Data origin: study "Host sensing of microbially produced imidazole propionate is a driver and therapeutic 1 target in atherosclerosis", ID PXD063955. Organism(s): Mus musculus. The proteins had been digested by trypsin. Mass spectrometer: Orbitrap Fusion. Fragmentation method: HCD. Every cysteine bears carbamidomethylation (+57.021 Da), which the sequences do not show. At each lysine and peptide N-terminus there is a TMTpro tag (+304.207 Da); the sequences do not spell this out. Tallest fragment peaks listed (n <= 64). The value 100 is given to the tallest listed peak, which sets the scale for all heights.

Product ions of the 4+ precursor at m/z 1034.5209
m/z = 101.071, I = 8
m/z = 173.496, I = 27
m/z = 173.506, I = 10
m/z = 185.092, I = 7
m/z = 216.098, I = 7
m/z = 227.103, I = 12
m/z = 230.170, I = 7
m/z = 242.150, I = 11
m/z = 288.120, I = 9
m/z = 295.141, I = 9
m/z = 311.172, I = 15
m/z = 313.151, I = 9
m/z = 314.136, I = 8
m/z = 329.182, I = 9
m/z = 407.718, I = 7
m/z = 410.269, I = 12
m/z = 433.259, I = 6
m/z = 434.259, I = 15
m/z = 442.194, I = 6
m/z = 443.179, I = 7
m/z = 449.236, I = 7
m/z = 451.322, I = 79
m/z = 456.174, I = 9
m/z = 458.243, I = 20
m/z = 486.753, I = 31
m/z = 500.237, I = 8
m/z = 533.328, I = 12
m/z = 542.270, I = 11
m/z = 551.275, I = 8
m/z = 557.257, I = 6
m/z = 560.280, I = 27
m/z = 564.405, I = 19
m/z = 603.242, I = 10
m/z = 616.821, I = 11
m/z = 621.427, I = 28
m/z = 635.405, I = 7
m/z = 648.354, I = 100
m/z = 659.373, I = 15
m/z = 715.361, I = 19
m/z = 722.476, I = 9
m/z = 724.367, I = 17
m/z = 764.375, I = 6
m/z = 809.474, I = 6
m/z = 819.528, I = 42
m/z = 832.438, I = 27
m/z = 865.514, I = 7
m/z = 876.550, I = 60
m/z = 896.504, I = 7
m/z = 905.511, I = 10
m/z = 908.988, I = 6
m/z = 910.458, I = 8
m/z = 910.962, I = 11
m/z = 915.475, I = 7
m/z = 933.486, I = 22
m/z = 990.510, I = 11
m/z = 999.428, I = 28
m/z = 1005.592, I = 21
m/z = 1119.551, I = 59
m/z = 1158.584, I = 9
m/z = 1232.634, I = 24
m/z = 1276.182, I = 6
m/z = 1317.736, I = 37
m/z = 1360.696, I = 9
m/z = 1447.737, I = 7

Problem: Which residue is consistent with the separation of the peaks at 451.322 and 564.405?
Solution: With a residue mass of 113.084, leucine or isoleucine (L/I) matches the gap of 113.083.

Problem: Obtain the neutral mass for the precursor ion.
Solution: 4134.054 Da, i.e. (m/z − 1.00728) × 4.

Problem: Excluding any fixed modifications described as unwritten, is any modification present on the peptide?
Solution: No, nothing to report.

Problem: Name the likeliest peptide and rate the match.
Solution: EVDPSTGELQSLQMPESEGPSSLDPSQEGPTGLK
Match confidence: near certain
Lower-ranked matches: none

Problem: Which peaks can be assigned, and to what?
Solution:
101.071 imm. Q
185.092 PS internal
216.098 QS internal
227.103 PE internal
242.150 LQ internal
288.120 TGE internal
295.141 PSQ-H2O internal
311.172 LQS-H2O internal
313.151 PSQ internal
314.136 PES internal
329.182 LQS internal
410.269 y5++
434.259 b1
442.194 PSQE internal
443.179 PESE internal
451.322 y1
500.237 PSSLD internal
533.328 b2
564.405 y2
621.427 y3
648.354 b3
659.373 y10++
722.476 y4
819.528 y5
832.438 b5
876.550 y6
908.988 y15++
915.475 b6-H2O
933.486 b6
990.510 b7
1005.592 y7
1119.551 b8
1158.584 y20++
1232.634 b9
1317.736 y10
1360.696 b10
1447.737 b11

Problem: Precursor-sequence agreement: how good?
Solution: Theoretical m/z 1034.5185; mass error +2.4 ppm.

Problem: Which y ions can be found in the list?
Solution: y1, y2, y3, y4, y5, y6, y7, y10, y15 and y20.

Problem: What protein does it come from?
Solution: Sequestosome-1 (Sqstm1, Q64337), residues 347 to 380.